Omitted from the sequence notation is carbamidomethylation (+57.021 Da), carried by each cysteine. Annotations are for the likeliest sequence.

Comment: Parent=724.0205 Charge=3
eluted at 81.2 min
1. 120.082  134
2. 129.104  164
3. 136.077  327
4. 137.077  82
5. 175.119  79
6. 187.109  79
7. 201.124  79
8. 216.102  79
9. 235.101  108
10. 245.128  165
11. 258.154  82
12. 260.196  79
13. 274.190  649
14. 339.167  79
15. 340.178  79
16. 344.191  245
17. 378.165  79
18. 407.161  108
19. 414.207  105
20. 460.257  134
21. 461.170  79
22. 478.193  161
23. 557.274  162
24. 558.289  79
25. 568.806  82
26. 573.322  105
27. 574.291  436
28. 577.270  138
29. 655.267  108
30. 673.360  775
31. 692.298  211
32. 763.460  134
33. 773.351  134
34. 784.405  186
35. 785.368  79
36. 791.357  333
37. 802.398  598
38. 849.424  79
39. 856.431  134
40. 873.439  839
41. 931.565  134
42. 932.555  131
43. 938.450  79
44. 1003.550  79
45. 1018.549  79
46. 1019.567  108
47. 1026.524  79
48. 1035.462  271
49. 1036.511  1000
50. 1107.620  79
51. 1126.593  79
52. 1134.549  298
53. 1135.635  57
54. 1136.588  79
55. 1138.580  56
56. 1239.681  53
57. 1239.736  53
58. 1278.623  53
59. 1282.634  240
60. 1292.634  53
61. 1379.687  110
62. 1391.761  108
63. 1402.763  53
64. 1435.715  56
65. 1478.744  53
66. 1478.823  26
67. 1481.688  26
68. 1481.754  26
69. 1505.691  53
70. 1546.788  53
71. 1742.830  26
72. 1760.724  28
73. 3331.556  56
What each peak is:
imm(F)	120.082
imm(Y)	136.077
y1	175.119
a2	187.109
internal-PF	245.128
y2	274.190
internal-YDV	378.165
y4	460.257
internal-DAQY	478.193
y5-NH3	557.274
y5	574.291
b5	577.270
y6	673.360
b6	692.298
b7-H2O	773.351
y7-H2O	784.405
y7-NH3	785.368
b7	791.357
y7	802.398
y8-NH3	856.431
y8	873.439
b9	1035.462
y9	1036.511
b10	1134.549
y11	1282.634
y12	1379.687
y13	1478.744
ID: VDAQYDVPFVYAEVNADVR
Reliability: high, 99%
Other possibilities: n/a
Modifications: none
Formula: C98H144N24O32
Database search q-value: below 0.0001
Neutral mass: 2169.040 Da

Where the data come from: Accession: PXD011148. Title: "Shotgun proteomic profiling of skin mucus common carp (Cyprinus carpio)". Organism of origin: Cyprinus carpio. Sample details: material: skin mucus; treatment: Ichthyophthirius multifiliis exposure by cohabitation; time: 9 days post-exposure; group: exposed 9 days. The digest was prepared with trypsin. Spectra from TripleTOF 5600.